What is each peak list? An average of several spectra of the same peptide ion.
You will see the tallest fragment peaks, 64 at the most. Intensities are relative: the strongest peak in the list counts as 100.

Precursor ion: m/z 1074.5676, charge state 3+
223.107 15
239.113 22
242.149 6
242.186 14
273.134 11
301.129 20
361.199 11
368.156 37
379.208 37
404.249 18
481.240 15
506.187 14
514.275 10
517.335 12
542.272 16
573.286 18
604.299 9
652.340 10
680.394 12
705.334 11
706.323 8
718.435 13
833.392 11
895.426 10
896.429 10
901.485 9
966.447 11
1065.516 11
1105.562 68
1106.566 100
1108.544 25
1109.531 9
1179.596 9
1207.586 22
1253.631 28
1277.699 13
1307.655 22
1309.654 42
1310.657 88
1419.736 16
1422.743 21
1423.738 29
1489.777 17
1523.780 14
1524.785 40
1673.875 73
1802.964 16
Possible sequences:
* LQHYYQFQVVIKPSPDN[Deamidated]IQELYLGSLK [fairly confident]
Chemical formula: C151H229N35O43
Theoretical neutral mass: 3220.6809 Da
From protein: Glycine--tRNA ligase alpha subunit (glyQ, P00960)
Position in protein: 77-103
Organism: Escherichia coli
Residues whose order the peaks leave open: L1-Q2, F7-V9, V10-I11, K12-L21, G24-K27
Matched peaks:
- 242.149: b2
- 242.186: y2-H2O
- 361.199: b3-H2O
- 379.208: b3
- 404.249: y4
- 514.275: a4
- 517.335: y5
- 542.272: b4
- 604.299: b9^2+
- 680.394: y6
- 705.334: b5
- 833.392: b6
- 1179.596: a9
- 1207.586: b9
- 1419.736: b11
- 1802.964: y16

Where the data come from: The sample originates from Escherichia coli. Tandem mass spectra were obtained by HCD.